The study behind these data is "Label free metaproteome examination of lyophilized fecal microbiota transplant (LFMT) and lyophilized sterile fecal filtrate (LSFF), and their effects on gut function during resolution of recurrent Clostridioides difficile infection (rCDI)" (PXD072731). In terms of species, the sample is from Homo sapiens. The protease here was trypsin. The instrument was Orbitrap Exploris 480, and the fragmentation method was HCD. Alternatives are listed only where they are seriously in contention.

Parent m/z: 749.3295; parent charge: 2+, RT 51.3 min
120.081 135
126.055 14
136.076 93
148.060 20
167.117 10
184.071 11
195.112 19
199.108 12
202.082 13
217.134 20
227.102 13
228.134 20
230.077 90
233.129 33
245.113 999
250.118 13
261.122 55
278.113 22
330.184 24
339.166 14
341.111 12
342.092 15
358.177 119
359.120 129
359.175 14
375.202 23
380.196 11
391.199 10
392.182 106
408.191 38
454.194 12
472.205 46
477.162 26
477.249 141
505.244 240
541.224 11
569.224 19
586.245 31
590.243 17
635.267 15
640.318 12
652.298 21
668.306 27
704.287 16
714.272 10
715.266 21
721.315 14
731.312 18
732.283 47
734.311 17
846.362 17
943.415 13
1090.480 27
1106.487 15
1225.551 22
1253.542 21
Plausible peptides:
1) NDELNYPPYFPE (confident)
Calculated mass: 1496.6460 Da; Precursor error: -1.0 ppm; Intensity explained: 83%; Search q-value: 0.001; Protein: Sucrase-isomaltase, intestinal (SI, P14410); Organism: Homo sapiens; Observed mass: 1496.644 Da; Stretches of unproven order: N1-D2, Y6-P7
Fragment ions: imm F 120.081; imm Y 136.076; y1 148.060; PP-CO internal 167.117; PP internal 195.112; a2 202.082; y2-H2O 227.102; LN internal 228.134; b2 230.077; YP-CO internal 233.129; y2 245.113; NY-CO internal 250.118; YP internal 261.122; NY internal 278.113; b3-H2O 341.111; b3-NH3 342.092; YPP internal 358.177; b3 359.120; LNY internal 391.199; y3 392.182; PYF internal 408.191; b4-H2O 454.194; b4 472.205; PPYF internal 505.244; b5-NH3 569.224; b5 586.245; y5 652.298; b6-NH3 732.283; b7 846.362; b8 943.415; b9 1106.487; a10 1225.551; b10 1253.542